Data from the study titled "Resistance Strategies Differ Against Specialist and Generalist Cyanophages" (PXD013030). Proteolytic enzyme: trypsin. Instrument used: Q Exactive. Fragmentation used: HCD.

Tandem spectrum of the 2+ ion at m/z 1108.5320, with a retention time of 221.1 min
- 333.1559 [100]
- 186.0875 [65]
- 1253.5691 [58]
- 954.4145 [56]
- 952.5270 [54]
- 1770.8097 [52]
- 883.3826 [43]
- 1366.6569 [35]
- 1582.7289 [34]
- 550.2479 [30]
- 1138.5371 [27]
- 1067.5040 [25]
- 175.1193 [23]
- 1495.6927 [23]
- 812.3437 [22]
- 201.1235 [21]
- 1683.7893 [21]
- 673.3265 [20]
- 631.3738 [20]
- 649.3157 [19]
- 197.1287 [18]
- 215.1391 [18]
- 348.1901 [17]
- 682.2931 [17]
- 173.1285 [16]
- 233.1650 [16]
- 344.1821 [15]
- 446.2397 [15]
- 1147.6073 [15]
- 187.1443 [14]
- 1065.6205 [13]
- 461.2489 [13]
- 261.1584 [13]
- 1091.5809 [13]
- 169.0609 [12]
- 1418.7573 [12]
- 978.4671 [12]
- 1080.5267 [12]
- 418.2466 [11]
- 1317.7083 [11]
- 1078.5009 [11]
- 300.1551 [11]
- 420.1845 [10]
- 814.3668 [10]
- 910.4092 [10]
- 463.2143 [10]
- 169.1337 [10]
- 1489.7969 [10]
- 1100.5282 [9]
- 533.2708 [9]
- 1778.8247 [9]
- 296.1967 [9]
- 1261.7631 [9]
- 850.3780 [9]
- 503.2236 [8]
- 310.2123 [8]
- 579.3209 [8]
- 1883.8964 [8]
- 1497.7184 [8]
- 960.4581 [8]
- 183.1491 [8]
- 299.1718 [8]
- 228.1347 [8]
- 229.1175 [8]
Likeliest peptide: GQFISTSEIDALAAM(diox)VSDSNK
Reliability: very likely
Modifications: dioxidation on M15 | Formula: C92H150N24O37S | Calculated mass: 2215.0314 Da | Precursor mass error: +8.1 ppm | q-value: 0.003 | Order not shown by the fragments: G1-Q2, N20-K21
Labelled peaks: 169.0609: b2-NH3, 173.1285: internal-IS-CO, 186.0875: b2, 201.1235: internal-IS, 229.1175: internal-ID, 261.1584: y2, 300.1551: internal-IDA, 333.1559: b3, 348.1901: y3, 418.2466: a4, 446.2397: b4, 463.2143: y4, 533.2708: b5, 550.2479: y5, 649.3157: y6, 812.3437: y7, 883.3826: y8, 954.4145: y9, 1067.5040: y10, 1078.5009: b10, 1138.5371: y11, 1253.5691: y12, 1366.6569: y13, 1495.6927: y14, 1582.7289: y15, 1683.7893: y16, 1770.8097: y17, 1883.8964: y18